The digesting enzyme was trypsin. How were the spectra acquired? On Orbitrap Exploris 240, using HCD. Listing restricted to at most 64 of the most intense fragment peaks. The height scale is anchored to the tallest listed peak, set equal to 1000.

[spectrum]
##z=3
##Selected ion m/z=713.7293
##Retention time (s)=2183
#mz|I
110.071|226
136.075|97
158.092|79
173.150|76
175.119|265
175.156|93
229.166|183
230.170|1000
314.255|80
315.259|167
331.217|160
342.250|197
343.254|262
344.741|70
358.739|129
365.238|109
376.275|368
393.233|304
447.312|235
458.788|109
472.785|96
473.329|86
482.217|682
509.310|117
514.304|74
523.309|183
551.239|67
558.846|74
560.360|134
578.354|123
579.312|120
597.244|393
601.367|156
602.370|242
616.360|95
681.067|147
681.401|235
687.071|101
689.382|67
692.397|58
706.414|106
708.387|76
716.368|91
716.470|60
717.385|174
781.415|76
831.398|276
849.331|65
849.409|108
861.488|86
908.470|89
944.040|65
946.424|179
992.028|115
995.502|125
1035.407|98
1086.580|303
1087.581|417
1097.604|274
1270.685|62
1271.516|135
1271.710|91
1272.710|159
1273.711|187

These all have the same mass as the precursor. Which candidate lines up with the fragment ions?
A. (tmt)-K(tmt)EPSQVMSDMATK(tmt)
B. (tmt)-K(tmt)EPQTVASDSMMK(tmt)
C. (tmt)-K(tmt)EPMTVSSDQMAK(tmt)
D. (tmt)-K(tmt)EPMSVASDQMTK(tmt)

Answer: C
Match counts for b and y ions: 3 for A, 3 for B, 13 for C and 4 for D.

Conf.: 0.99
Assignments:
376.275 → y1 +K(tmt)
447.312 → y2 +A
578.354 → y3 +M
706.414 → y4 +Q
908.470 → y6 +SD
995.502 → y7 +S
716.470 → b2 +(tmt)-K(tmt)E
358.739 → b2^2+
472.785 → b4^2+ +PM
523.309 → b5^2+ +T
616.360 → b7^2+ +VS
717.385 → b9^2+ +SD
781.415 → b10^2+ +Q
689.382 → y4-NH3
514.304 → b5-H2O^2+
708.387 → b9-H2O^2+
230.170 → cleaved tag